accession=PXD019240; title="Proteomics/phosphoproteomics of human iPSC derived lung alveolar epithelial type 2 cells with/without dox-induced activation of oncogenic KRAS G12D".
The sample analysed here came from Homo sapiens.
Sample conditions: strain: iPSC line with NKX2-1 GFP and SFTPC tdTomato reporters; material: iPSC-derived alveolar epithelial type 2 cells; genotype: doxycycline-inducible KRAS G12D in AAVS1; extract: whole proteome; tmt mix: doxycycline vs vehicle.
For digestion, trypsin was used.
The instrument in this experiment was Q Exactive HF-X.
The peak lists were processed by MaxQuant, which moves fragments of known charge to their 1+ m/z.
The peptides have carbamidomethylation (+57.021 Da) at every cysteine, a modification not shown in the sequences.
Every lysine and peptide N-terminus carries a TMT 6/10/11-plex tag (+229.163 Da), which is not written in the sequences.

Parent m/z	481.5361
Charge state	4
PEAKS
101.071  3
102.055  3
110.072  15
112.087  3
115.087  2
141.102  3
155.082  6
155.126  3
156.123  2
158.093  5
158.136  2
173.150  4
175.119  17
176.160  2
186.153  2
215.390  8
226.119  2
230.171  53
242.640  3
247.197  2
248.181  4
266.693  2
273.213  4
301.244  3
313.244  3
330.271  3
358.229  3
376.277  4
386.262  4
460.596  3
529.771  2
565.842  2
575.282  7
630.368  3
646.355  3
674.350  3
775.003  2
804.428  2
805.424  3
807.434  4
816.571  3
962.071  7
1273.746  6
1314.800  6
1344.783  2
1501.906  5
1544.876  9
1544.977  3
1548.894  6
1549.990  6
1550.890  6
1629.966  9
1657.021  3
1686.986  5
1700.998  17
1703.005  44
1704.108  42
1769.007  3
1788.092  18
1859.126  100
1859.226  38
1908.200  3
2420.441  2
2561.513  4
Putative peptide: QCGVVKM(+15.99)NKR
Match probability: 0.90
Molecular formula: C73[13C]12H150N21[15N]3O21S2
Error: -0.5 ppm
Intensity explained: 21%
Observed mass: 1922.115 Da
Residues the ladder does not order: C2-G3, V5-K6, M7-N8
Peak assignments: 175.119 = y1, 266.693 = y2++, 358.229 = b1, 575.282 = b3, 674.350 = b4, 565.842 = b6++, 158.093 = y1-NH3, 1501.906 = y9-CH4SO, 646.355 = a4, 962.071 = precursor++, 101.071 = imm Q, 112.087 = imm R-NH3, 230.171 = intact tag